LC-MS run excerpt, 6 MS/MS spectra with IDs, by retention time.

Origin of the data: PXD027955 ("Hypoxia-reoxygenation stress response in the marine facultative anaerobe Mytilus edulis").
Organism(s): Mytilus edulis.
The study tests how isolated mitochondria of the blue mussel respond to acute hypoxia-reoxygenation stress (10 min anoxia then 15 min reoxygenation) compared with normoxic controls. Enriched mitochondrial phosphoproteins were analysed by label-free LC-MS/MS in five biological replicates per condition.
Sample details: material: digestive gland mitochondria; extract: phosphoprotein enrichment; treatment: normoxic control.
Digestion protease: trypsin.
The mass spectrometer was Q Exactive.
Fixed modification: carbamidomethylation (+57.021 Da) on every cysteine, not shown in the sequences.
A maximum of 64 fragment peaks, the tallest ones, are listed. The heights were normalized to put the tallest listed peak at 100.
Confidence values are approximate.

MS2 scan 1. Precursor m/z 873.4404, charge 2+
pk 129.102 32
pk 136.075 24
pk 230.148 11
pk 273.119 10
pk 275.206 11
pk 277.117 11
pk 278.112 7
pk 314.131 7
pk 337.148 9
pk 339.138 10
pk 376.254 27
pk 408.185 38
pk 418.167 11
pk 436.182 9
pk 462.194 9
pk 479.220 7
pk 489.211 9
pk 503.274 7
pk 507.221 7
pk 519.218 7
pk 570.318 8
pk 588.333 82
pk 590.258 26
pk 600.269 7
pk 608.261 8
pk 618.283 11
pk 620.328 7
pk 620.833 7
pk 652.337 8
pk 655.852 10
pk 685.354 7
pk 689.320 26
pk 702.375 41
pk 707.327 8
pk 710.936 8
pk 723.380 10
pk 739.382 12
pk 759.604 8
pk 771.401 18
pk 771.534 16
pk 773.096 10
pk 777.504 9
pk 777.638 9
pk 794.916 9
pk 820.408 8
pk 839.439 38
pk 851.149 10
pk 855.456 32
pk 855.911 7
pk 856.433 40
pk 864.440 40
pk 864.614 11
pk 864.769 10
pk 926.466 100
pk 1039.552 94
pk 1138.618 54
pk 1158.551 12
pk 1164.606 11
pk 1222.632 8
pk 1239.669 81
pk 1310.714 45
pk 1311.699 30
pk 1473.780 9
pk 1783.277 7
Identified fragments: {"y1-18": 129.102, "Y immonium": 136.075, "int. TK": 230.148, "b4": 273.119, "y2": 275.206, "int. GGY": 278.112, "int. PDT": 314.131, "int. SHN": 339.138, "y3": 376.254, "a5": 408.185, "b5-18": 418.167, "b5": 436.182, "b6-18": 489.211, "b6": 507.221, "y5-18": 570.318, "y5": 588.333, "b7-18": 590.258, "b7": 608.261, "y11^2": 620.328, "y11^2 isotope": 620.833, "y12^2": 655.852, "y6-17": 685.354, "b8-18": 689.320, "y6": 702.375, "b8": 707.327, "b9": 820.408, "y7": 839.439, "precursor-18^2": 864.440, "y8": 926.466, "y9": 1039.552, "y10": 1138.618, "b12": 1158.551, "y11-17": 1222.632, "y11": 1239.669, "y12": 1310.714, "y13": 1473.780}
First choice: ASGGYATVISHNPDTKK
Match confidence: firm
Bonds covered: 11 of 16 | Order not fixed by the main ion series: A1-G4, P13-D14

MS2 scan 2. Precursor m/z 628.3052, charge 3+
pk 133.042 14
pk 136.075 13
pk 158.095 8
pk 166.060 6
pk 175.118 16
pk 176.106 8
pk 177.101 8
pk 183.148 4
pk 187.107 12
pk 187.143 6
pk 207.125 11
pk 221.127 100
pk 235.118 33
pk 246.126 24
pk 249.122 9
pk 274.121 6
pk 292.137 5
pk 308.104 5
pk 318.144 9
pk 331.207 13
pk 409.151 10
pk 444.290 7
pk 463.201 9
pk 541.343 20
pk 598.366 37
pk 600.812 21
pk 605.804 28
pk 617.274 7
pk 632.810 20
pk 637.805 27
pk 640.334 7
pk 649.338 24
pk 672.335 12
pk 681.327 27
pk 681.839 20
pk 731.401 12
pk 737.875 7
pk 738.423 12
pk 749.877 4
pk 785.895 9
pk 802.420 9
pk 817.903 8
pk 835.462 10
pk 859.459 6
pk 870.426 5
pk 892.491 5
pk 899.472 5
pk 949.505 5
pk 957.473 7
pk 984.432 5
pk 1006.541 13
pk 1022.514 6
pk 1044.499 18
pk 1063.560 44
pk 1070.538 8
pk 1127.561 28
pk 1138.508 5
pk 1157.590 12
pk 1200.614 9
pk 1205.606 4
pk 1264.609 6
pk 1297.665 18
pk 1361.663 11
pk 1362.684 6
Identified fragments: {"C(cam) immonium": 133.042, "y1-17": 158.095, "y1": 175.118, "a2": 221.127, "int. PH": 235.118, "int. CI-28": 246.126, "b2": 249.122, "int. CI": 274.121, "int. PHG": 292.137, "int. FC": 308.104, "y3": 331.207, "b3": 409.151, "y4": 444.290, "int. PHGGGG": 463.201, "y5": 541.343, "y6": 598.366, "y14-64^2": 600.812, "y14^2": 632.810, "y15-64^2": 649.338, "y15^2": 681.327, "y16^2": 737.875, "y8-64": 738.423, "y17-64^2": 785.895, "y8": 802.420, "y17^2": 817.903, "y10-64": 892.491, "y9": 899.472, "b10": 984.432, "y12-64": 1006.541, "y13-64": 1063.560, "y12": 1070.538, "y13": 1127.561, "b12": 1138.508, "y14-64": 1200.614, "y14": 1264.609, "y15-64": 1297.665, "y15": 1361.663}
First choice: TFCIPHGGGGPGM[Oxidation]GPIGVR
Match confidence: firm
Bonds covered: 14 of 18 | Order not fixed by the main ion series: T1-F2, G17-V18

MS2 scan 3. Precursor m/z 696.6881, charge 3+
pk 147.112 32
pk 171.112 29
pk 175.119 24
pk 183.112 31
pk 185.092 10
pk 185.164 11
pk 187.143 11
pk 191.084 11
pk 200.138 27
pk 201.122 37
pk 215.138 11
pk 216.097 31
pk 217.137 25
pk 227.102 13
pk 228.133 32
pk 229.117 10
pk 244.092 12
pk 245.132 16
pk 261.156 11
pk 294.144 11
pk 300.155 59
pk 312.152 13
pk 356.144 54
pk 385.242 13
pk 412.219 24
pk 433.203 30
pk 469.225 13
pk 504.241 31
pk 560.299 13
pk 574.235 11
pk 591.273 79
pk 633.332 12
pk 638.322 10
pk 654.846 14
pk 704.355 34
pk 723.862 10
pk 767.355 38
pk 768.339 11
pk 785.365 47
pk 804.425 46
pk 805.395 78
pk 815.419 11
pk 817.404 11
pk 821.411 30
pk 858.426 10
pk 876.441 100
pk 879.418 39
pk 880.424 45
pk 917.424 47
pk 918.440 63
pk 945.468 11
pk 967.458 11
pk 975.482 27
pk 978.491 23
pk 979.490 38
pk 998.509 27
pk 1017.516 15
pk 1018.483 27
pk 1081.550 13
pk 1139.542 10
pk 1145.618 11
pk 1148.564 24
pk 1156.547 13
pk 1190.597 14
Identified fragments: {"y1": 147.112, "int. VA": 171.112, "int. VT-18": 183.112, "int. TI-28": 187.143, "a2": 200.138, "int. VT": 201.122, "int. TI": 215.138, "int. SQ": 216.097, "int. PE": 227.102, "b2": 228.133, "int. TTP": 300.155, "b3-17": 312.152, "int. PEE": 356.144, "int. VATI": 385.242, "b4-18": 412.219, "y4": 433.203, "int. PEEI": 469.225, "y5": 504.241, "y6": 591.273, "y7": 704.355, "b7-18": 767.355, "b7-17": 768.339, "b7": 785.365, "y8": 805.395, "y9-18": 858.426, "y9": 876.441, "y12": 1190.597}
First choice: QVTTPEEISQVATISANGDK
Match confidence: firm
Bonds covered: 10 of 19 | Order not fixed by the main ion series: Q1-V2, T3-E7, S9-V11, N17-D19

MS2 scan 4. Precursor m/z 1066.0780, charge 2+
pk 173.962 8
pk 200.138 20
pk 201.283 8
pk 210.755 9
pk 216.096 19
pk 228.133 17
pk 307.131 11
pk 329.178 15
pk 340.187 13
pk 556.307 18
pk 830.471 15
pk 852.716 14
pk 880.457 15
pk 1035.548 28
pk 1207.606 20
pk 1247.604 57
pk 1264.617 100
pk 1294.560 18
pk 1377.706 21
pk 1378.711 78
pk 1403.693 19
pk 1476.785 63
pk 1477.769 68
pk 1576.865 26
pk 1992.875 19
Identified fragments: {"a2": 200.138, "int. TN": 216.096, "b2": 228.133, "b3": 329.178, "b5": 556.307, "y10": 1035.548, "y12": 1207.606, "y13-17": 1247.604, "y13": 1264.617, "y14": 1377.706, "y15": 1476.785}
First choice: NITNLVVIGGDGSLTGANLFR
Match confidence: good
Bonds covered: 8 of 20 | Order not fixed by the main ion series: N1-I2, N4-L5, G10-D11, G12-R21

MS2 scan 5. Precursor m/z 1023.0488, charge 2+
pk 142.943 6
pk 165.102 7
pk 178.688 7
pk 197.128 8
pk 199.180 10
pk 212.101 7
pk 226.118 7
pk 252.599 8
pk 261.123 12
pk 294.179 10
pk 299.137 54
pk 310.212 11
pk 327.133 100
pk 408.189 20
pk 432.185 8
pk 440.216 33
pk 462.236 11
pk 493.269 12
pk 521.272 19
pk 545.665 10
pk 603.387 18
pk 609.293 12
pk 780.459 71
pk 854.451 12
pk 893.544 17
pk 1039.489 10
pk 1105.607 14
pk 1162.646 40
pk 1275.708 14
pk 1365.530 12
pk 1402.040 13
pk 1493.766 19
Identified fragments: {"int. PY": 261.123, "a2": 299.137, "b2": 327.133, "int. PYF": 408.189, "b3": 440.216, "int. IPYF": 521.272, "y6": 780.459, "y7": 893.544, "y10": 1162.646}
First choice: YYILGCLGPDIPYFILK
Match confidence: good
Bonds covered: 5 of 16 | Order not fixed by the main ion series: L4-L7, G8-D10, P12-K17

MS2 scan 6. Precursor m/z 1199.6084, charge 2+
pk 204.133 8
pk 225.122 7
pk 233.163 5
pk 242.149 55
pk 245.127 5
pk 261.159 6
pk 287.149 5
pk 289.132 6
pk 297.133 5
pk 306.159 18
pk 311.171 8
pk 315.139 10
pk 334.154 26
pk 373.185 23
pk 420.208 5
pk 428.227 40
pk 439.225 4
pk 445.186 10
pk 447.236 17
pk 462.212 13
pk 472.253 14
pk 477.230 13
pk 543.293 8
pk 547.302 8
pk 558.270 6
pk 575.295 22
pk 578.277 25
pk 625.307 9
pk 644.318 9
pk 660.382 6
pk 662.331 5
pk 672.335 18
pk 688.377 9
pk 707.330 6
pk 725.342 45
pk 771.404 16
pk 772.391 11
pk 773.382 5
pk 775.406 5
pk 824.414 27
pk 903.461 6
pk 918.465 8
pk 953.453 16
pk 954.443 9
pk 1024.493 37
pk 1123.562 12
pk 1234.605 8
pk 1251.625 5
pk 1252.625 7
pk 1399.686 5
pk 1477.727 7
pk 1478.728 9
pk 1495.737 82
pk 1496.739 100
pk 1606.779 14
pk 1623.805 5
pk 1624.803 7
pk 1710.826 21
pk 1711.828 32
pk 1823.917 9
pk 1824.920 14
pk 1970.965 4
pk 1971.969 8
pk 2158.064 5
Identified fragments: {"y2": 204.133, "b2-17": 225.122, "int. FL-28": 233.163, "b2": 242.149, "int. PF": 245.127, "int. FL": 261.159, "int. WF-28": 306.159, "int. WF": 334.154, "int. QPF": 373.185, "y4": 420.208, "b3": 428.227, "int. WFL": 447.236, "int. QWF": 462.212, "int. PFQV": 472.253, "y5": 477.230, "int. PFQVA": 543.293, "a4": 547.302, "b4-17": 558.270, "b4": 575.295, "y6": 578.277, "a5": 660.382, "int. PFQVAE": 672.335, "b5": 688.377, "y7-18": 707.330, "y7": 725.342, "b6": 775.406, "y8": 824.414, "b7": 903.461, "y9": 953.453, "y10": 1024.493, "y11": 1123.562, "y12-17": 1234.605, "y12": 1251.625, "y12 isotope": 1252.625, "y14-18": 1477.727, "y14-17": 1478.728, "y14": 1495.737, "y14 isotope": 1496.739, "y15-17": 1606.779, "y15": 1623.805, "y15 isotope": 1624.803, "y16": 1710.826, "y16 isotope": 1711.828, "y17": 1823.917, "y17 isotope": 1824.920, "y18": 1970.965, "y18 isotope": 1971.969}
First choice: IQWFLSQPFQVAEVFTGSEGK
Match confidence: firm
Bonds covered: 16 of 20 | Order not fixed by the main ion series: I1-Q2, P8-F9, S18-E19, G20-K21